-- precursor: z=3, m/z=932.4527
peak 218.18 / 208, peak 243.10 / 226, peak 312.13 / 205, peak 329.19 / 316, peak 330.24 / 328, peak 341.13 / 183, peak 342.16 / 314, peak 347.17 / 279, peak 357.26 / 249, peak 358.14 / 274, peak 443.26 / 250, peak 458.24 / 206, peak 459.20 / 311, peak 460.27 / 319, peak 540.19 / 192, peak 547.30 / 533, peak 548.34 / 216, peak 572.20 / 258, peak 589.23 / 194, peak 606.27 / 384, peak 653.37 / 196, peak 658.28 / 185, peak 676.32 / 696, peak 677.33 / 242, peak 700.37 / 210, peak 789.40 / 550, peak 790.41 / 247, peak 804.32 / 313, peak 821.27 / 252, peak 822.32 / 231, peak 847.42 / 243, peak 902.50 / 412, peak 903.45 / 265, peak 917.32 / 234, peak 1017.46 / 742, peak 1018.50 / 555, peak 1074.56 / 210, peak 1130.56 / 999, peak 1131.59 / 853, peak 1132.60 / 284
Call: FTNNESQIEC[Carbamidomethyl]SAGNILDLIESLEAK
Confidence: probable, 90%
Theoretical neutral mass: 2794.3331 Da
Share of listed intensity explained: 72%
Cleavages seen: 11 of 24
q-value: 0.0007
Protein match: MoaD family protein (Tery_4349, Q10WN3)
Residues: 14-38
Taxon: Trichodesmium erythraeum
Order not fixed by the main ion series: F1-E5, S6-Q7, I8-I15, A24-K25
Peak annotations: 218.18 y2; 347.17 y3; 460.27 y4; 547.30 y5; 676.32 y6; 789.40 y7; 902.50 y8; 1017.46 y9; 1130.56 y10; 606.27 b5; 821.27 b7; 329.19 y3-H2O; 443.26 y4-NH3; 658.28 y6-H2O; 459.20 b4-H2O; 589.23 b5-NH3; 804.32 b7-NH3; 917.32 b8-NH3; 548.34 y5 iso1; 677.33 y6 iso1; 790.41 y7 iso1; 903.45 y8 iso1; 1018.50 y9 iso1; 1131.59 y10 iso1

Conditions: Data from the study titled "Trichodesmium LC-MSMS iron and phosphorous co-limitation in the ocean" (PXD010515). Source organism: Trichodesmium erythraeum IMS101. Conditions of this sample: strain: IMS101. Peptides were produced with trypsin as the protease. Which instrument? Orbitrap Fusion. The fragment scans are low resolution (about ±0.5 m/z).